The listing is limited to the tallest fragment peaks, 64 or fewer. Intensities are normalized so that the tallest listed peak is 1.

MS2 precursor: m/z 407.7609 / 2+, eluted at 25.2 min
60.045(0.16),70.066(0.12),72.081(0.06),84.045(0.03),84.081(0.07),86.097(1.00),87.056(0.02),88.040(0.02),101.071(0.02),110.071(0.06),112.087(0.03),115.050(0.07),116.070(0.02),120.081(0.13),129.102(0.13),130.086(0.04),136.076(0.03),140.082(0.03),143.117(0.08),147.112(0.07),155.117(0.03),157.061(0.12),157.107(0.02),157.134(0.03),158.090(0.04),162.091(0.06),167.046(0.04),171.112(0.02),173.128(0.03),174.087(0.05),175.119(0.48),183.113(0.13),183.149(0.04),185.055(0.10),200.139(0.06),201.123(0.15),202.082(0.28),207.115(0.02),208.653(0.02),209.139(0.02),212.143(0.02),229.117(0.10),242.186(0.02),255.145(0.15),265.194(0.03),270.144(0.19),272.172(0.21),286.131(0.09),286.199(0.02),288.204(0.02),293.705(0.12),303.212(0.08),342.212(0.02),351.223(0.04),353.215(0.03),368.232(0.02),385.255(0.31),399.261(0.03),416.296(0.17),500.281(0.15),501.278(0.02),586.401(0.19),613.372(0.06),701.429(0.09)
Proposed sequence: LDGLLKR
Assignment confidence: secure
Alternatives: n/a
Monoisotopic mass: 813.5072 Da | Precursor error: +0.0 ppm | Taxon: Mus musculus | Neutral mass: 813.507 Da
Fragment assignments:
60.045(0.16) [?],70.066(0.12) [?],72.081(0.06) [?],84.045(0.03) [?],84.081(0.07) [imm. K-NH3],86.097(1.00) [imm. L/I],87.056(0.02) [?],88.040(0.02) [imm. D],101.071(0.02) [?],110.071(0.06) [?],112.087(0.03) [imm. R-NH3],115.050(0.07) [?],116.070(0.02) [?],120.081(0.13) [?],129.102(0.13) [?],130.086(0.04) [?],136.076(0.03) [?],140.082(0.03) [?],143.117(0.08) [int. GL-CO],147.112(0.07) [?],155.117(0.03) [?],157.061(0.12) [?],157.107(0.02) [y1-H2O],157.134(0.03) [?],158.090(0.04) [y1-NH3],162.091(0.06) [?],167.046(0.04) [?],171.112(0.02) [int. GL],173.128(0.03) [?],174.087(0.05) [?],175.119(0.48) [y1],183.113(0.13) [?],183.149(0.04) [?],185.055(0.10) [?],200.139(0.06) [?],201.123(0.15) [a2],202.082(0.28) [?],207.115(0.02) [?],208.653(0.02) [?],209.139(0.02) [?],212.143(0.02) [?],229.117(0.10) [b2],242.186(0.02) [int. LK],255.145(0.15) [?],265.194(0.03) [y4^2],270.144(0.19) [?],272.172(0.21) [?],286.131(0.09) [?],286.199(0.02) [?],288.204(0.02) [?],293.705(0.12) [y5^2],303.212(0.08) [y2],342.212(0.02) [y6-H2O^2],351.223(0.04) [y6^2],353.215(0.03) [?],368.232(0.02) [?],385.255(0.31) [?],399.261(0.03) [?],416.296(0.17) [y3],500.281(0.15) [?],501.278(0.02) [?],586.401(0.19) [y5],613.372(0.06) [?],701.429(0.09) [y6]

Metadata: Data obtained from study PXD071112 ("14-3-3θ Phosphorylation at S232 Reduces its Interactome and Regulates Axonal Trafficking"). Sample from Mus musculus. Sample details: material: cerebral cortex; genotype: 14-3-3θ S232A knock-in; sex: male; time: 3 months of age; extract: anti-14-3-3θ immunoprecipitation. Proteolysis was carried out with trypsin. Spectra were acquired by HCD fragmentation; the instrument was LTQ Orbitrap Velos.